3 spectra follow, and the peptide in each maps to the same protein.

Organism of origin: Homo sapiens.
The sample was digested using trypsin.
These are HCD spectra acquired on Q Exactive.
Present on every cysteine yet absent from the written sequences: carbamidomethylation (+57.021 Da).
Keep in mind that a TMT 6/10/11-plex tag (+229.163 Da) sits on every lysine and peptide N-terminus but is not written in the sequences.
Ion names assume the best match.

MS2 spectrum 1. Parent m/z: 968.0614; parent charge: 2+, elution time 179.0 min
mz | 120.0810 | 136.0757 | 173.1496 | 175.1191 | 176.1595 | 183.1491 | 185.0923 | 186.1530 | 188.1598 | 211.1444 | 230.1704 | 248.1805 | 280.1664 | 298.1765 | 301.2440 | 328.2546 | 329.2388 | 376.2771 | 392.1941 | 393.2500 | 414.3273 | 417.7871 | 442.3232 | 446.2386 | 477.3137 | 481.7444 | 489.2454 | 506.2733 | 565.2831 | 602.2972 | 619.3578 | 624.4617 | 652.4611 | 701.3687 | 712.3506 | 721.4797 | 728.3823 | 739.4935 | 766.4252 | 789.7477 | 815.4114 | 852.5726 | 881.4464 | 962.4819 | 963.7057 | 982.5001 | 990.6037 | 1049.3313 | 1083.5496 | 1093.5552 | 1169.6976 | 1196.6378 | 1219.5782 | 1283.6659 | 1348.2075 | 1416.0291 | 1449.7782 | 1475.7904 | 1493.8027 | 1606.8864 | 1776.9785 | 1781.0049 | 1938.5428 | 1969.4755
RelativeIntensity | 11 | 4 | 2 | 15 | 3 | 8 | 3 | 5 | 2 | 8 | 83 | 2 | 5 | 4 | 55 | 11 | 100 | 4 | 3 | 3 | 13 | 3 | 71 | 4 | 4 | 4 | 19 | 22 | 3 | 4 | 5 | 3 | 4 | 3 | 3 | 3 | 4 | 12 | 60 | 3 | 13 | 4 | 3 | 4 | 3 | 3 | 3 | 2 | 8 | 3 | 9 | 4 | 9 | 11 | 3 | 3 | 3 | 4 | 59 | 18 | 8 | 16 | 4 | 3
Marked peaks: 175.1191 -> y1 +R, 506.2733 -> y4 +PSF, 619.3578 -> y5 +I, 766.4252 -> y6 +F, 881.4464 -> y7 +D, 982.5001 -> y8 +T, 1083.5496 -> y9 +T, 1196.6378 -> y10 +I, 1283.6659 -> y11 +S, 1493.8027 -> y13 +PL, 1606.8864 -> y14 +L, 329.2388 -> b1 +V, 442.3232 -> b2 +L, 652.4611 -> b4 +PL, 739.4935 -> b5 +S, 852.5726 -> b6 +I, 1169.6976 -> b9 +TTD, 392.1941 -> y3-NH3, 489.2454 -> y4-NH3, 1475.7904 -> y13-H2O, 721.4797 -> b5-H2O, 301.2440 -> a1, 414.3273 -> a2, 624.4617 -> a4, 183.1491 -> LP-CO internal, 185.0923 -> PS internal, 211.1444 -> LP internal, 280.1664 -> PLS-H2O internal, 298.1765 -> PLS internal, 120.0810 -> imm(F), 230.1704 -> tag ion
First choice: VLPLSITTDFIPSFR, 0.99

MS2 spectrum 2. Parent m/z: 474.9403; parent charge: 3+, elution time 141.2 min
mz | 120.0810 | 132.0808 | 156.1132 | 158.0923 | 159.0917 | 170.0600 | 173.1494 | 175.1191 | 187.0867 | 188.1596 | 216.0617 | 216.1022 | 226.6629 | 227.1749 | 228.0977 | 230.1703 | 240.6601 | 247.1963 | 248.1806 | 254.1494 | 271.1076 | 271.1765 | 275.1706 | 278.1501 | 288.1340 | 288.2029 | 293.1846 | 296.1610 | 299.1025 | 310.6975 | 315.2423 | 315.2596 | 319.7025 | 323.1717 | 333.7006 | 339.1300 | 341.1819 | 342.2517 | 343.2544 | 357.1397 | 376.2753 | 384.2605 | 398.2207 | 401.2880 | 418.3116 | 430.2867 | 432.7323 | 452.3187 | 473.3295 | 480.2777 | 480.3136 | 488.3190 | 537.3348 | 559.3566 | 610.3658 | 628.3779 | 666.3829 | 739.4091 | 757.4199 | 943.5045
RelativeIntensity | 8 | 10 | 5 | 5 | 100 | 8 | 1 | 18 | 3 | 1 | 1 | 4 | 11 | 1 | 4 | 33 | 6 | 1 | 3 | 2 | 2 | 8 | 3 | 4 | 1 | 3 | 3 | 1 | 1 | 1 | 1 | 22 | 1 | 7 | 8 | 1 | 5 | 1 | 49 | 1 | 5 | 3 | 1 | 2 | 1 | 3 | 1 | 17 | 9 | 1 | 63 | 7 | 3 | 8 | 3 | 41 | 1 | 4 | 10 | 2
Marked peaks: 175.1191 -> y1 +R, 288.2029 -> y2 +L, 401.2880 -> y3 +L, 488.3190 -> y4 +S, 559.3566 -> y5 +A, 628.3779 -> y6 +S[-18.0106], 757.4199 -> y7 +E, 943.5045 -> y8 +W, 343.2544 -> b1 +I, 480.3136 -> b2 +H, 240.6601 -> b2 2+, 333.7006 -> b3 2+ +W, 398.2207 -> b4 2+ +E, 432.7323 -> b5 2+ +S[-18.0106], 158.0923 -> y1-NH3, 271.1765 -> y2-NH3, 384.2605 -> y3-NH3, 610.3658 -> y6-H2O, 739.4091 -> y7-H2O, 315.2596 -> a1, 452.3187 -> a2, 227.1749 -> LL internal, 228.0977 -> S[-18.0106]AS internal, 341.1819 -> S[-18.0106]ASL internal, 357.1397 -> ES[-18.0106]AS internal, 159.0917 -> imm(W), 230.1703 -> tag ion
First choice: IHWES[-18.0106]ASLLR, 0.90

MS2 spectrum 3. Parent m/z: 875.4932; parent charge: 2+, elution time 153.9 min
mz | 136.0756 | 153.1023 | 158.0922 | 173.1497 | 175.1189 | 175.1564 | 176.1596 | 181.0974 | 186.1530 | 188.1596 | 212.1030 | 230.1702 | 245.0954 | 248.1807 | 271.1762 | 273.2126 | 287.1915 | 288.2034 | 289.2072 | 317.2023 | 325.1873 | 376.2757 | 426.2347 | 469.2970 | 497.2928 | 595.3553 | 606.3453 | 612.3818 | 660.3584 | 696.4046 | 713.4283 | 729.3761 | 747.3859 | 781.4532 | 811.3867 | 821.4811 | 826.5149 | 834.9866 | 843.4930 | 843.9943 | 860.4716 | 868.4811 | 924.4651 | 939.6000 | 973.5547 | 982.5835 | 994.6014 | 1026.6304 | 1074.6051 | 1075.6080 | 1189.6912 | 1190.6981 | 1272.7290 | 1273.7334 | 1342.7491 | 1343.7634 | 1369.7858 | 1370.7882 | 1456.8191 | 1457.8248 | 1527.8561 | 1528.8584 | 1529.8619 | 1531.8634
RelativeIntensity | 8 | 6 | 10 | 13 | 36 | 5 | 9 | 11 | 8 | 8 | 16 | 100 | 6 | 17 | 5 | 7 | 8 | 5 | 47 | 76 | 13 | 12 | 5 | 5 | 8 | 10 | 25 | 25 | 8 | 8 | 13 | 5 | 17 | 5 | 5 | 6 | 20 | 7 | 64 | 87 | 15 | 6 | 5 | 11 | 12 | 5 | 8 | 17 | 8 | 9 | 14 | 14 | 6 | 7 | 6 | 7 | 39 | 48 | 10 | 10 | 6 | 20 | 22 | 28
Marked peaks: 175.1189 -> y1 +R, 288.2034 -> y2 +L, 612.3818 -> y5 +PNI, 713.4283 -> y6 +T, 826.5149 -> y7 +I, 939.6000 -> y8 +I, 1026.6304 -> y9 +S, 1189.6912 -> y10 +Y, 595.3553 -> y10 2+, 317.2023 -> b1 +S, 811.3867 -> b5, 924.4651 -> b6 +I, 158.0922 -> y1-NH3, 271.1762 -> y2-NH3, 696.4046 -> y6-NH3, 1272.7290 -> y11-CH4SO, 660.3584 -> y11-NH3 2+, 1369.7858 -> y12-CH4SO, 497.2928 -> b3-CH4SO, 747.3859 -> b5-CH4SO, 860.4716 -> b6-CH4SO, 973.5547 -> b7-CH4SO, 1074.6051 -> b8-CH4SO, 289.2072 -> a1, 843.4930 -> parent-CH4SO 2+, 325.1873 -> PNI internal, 426.2347 -> ITPN internal, 136.0756 -> imm(Y), 230.1702 -> tag ion, 843.9943 -> parent-CH4SO 2+ isotope, 1075.6080 -> b8-CH4SO isotope, 1190.6981 -> y10 isotope, 1273.7334 -> y11-CH4SO isotope, 1370.7882 -> y12-CH4SO isotope
First choice: SPM[+15.9949]YSIITPNILR, 0.95

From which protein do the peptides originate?
Complement C3 (C3, P01024).